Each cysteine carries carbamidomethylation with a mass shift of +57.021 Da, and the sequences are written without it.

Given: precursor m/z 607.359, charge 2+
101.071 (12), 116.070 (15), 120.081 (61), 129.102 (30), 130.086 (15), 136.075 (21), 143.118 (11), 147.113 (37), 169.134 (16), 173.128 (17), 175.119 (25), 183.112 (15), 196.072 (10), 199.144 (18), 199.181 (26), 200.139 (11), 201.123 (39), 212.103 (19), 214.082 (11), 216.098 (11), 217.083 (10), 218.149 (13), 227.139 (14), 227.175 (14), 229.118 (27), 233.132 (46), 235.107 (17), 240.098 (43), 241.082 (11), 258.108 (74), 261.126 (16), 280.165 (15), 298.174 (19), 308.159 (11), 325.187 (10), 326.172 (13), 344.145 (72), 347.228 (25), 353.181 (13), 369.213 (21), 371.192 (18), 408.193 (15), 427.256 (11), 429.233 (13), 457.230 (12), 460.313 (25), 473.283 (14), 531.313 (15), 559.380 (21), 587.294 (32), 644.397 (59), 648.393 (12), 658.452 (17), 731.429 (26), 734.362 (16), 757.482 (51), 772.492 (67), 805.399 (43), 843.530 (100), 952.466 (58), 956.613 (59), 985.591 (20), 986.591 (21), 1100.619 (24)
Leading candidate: LDDLILEAIAK
Assignment confidence: probable
Mods: none; Elemental formula: C55H96N12O18; Matched intensity: 28%; Bond coverage: 8 of 10; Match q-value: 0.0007; Order not shown by the fragments: E7-I9
Fragment assignments:
101.071 12 ?
116.070 15 ?
120.081 61 ?
129.102 30 y1-H2O
130.086 15 y1-NH3
136.075 21 ?
143.118 11 ?
147.113 37 y1
169.134 16 ?
173.128 17 ?
175.119 25 ?
183.112 15 ?
196.072 10 ?
199.144 18 ?
199.181 26 ?
200.139 11 y2-H2O
201.123 39 a2
212.103 19 ?
214.082 11 ?
216.098 11 ?
217.083 10 ?
218.149 13 y2
227.139 14 ?
227.175 14 ?
229.118 27 b2
233.132 46 ?
235.107 17 ?
240.098 43 ?
241.082 11 ?
258.108 74 ?
261.126 16 ?
280.165 15 ?
298.174 19 ?
308.159 11 ?
325.187 10 ?
326.172 13 ?
344.145 72 b3
347.228 25 ?
353.181 13 ?
369.213 21 ?
371.192 18 ?
408.193 15 ?
427.256 11 int. ILEA
429.233 13 a4
457.230 12 b4
460.313 25 ?
473.283 14 ?
531.313 15 y5
559.380 21 ?
587.294 32 ?
644.397 59 y6
648.393 12 ?
658.452 17 ?
731.429 26 ?
734.362 16 ?
757.482 51 y7
772.492 67 ?
805.399 43 ?
843.530 100 ?
952.466 58 ?
956.613 59 ?
985.591 20 y9
986.591 21 y9 13C
1100.619 24 y10

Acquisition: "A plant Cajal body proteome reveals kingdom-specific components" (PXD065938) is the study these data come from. Sample source (organism): Nicotiana benthamiana. The study isolates plant Cajal bodies from Nicotiana benthamiana leaves by fluorescence-activated nuclei and particle sorting of coilin-GFP-labelled particles and profiles them by label-free proteomics against nuclear input and negative-control samples. TurboID proximity labelling with Cajal body proteins as baits, against free TurboID, complements the isolated proteome. The deposited runs are search-engine peak list partitions, each pooling spectra from all samples of one experiment. Sample conditions: material: leaf nuclear fractions and isolated Cajal bodies; extract: fluorescence-activated sorted nuclei and particles, crosslink reversed; method: label-free, Orbitrap Exploris 480, top20 HCD; pooled peak list. Proteins were proteolysed with trypsin. These are deconvoluted peaks, so an ion of higher charge, the precursor included, can appear at its 1+ m/z.